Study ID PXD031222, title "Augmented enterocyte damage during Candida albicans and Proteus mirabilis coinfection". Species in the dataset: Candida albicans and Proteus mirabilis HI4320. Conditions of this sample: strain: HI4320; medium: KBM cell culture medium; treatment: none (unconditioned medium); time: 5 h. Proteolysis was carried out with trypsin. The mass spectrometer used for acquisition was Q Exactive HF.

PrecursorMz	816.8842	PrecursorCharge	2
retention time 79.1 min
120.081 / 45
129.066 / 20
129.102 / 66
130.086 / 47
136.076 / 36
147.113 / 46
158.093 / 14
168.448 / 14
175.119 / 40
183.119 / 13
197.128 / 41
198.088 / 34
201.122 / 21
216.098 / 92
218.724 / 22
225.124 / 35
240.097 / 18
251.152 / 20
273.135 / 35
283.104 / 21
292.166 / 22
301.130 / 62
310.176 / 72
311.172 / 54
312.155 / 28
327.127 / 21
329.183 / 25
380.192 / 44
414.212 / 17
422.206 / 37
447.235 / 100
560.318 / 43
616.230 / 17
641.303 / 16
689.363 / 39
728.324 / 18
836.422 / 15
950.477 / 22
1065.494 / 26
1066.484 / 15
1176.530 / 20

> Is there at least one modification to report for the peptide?
Yes, it has cyclisation to pyroglutamate on the N-terminus.

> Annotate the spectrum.
147.113 y1 +K, 310.176 y2 +Y, 447.235 y3 +H, 560.318 y4 +L, 689.363 y5 +E, 836.422 y6 +F, 950.477 y7 +N, 1065.494 y8 +D, 225.124 b2 +(-17.03)-QL, 312.155 b3 +S, 129.102 y1-H2O, 130.086 y1-NH3, 292.166 y2-H2O, 1176.530 y9-NH3, 422.206 b4-H2O, 197.128 a2, 198.088 int(SQ-H2O), 201.122 int(LS), 216.098 int(SQ), 251.152 int(LH), 273.135 int(HY-CO), 301.130 int(HY), 311.172 int(LSQ-H2O), 329.183 int(LSQ), 380.192 int(ELH), 414.212 int(LHY), 120.081 imm(F), 136.076 imm(Y)

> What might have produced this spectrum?
- (-17.03)-QLSQQDNFELHYK (confident, 99%)

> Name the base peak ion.
The ion at m/z 447.235 is y3, corresponding to the last 3 residues (HYK), charge 1+.